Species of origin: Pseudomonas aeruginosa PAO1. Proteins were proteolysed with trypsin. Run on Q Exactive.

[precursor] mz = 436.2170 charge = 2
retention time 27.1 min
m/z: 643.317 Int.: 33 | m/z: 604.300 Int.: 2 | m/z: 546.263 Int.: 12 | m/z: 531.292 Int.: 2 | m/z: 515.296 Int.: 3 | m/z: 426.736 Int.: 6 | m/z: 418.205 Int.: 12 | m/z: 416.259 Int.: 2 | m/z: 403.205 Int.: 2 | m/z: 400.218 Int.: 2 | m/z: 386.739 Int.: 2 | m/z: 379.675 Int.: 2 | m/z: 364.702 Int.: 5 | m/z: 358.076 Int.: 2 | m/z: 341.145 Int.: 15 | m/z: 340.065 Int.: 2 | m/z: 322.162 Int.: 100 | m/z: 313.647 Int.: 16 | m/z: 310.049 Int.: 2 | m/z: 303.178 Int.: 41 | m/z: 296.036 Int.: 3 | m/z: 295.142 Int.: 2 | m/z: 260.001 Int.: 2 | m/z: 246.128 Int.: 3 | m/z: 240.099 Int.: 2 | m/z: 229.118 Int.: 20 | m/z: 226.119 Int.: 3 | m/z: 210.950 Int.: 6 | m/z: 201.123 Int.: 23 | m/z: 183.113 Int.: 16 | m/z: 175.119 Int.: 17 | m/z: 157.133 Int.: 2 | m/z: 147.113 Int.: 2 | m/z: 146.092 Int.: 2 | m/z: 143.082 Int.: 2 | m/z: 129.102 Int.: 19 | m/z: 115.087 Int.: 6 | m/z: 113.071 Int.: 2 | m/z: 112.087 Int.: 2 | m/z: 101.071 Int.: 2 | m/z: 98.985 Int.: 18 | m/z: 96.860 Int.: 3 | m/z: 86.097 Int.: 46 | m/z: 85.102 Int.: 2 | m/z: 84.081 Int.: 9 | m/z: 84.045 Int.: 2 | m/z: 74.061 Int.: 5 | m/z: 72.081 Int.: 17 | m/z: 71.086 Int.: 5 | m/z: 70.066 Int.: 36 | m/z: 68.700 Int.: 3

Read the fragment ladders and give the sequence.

Precursor at m/z 436.2170 and 2+, hence neutral mass 870.419 Da.

The y series goes from the C-terminus, and its starting value is water plus a proton (19.018):
y1 175.119: +156.101 = R
y2 303.178: +128.059 = Q
y3 418.205: +115.027 = D
y4 546.263: +128.058 = Q
y5 643.317: +97.054 = P
Taking the last y ion from MH+ leaves 228.11 = perhaps D + L/I, or E + V, or M + P (order unknown)

Reading, N- to C-terminus: [228.11]PQDQR (unresolved stretches are given as masses).

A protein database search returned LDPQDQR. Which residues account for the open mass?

LD weighs 228.111, for the gap of 228.11.
Peptide mass: 870.420 Da (calculated).

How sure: very high
Fragment ions: 322.162 is y5 2+ | 86.097 is imm(L/I) | 303.178 is y2 | 70.066 is imm(P) | 643.317 is y5 | 201.123 is a2 | 229.118 is b2 | 175.119 is y1 | 313.647 is y5-NH3 2+ | 341.145 is int DPQ | 546.263 is y4 | 418.205 is y3 | 226.119 is int PQ | 84.045 is imm(Q-NH3) | 112.087 is imm(R-NH3) | 379.675 is y6 2+ | 101.071 is imm(Q)